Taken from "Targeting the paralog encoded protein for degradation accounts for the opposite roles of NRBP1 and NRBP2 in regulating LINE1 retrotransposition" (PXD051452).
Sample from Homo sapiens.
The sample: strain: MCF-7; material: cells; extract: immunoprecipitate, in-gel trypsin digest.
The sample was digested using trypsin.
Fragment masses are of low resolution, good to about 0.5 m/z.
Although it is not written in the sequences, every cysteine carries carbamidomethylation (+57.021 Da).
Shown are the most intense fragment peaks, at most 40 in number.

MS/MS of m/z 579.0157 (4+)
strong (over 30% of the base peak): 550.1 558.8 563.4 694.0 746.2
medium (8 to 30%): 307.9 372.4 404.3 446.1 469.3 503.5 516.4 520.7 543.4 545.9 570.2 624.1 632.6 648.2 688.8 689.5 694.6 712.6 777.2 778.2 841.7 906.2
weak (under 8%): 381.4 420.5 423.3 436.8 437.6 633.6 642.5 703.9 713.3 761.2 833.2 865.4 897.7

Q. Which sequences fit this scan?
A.
- SM[Oxidation]HNVTHNLEEDEEEVTKR [0.99]

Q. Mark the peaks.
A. {"b3": 372.4, "y6++": 381.4, "y3": 404.3, "y7++": 446.1, "b4-NH3 or b8++": 469.3, "y4": 503.5, "y5 or y10++": 632.6, "y16+++": 648.2, "y17+++": 694.0, "b12++": 712.6, "y12++": 746.2, "b13++": 777.2, "b14++": 841.7, "y14++": 865.4}

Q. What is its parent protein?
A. Protein FAM83B (FAM83B, Q5T0W9), residues 709 to 727.

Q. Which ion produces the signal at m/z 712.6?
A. The annotation at m/z 712.6 is b12++, which stands for the first 12 residues (SMHNVTHNLEED), charge 2+.

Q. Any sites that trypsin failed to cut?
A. 1; cleavage was missed after K18.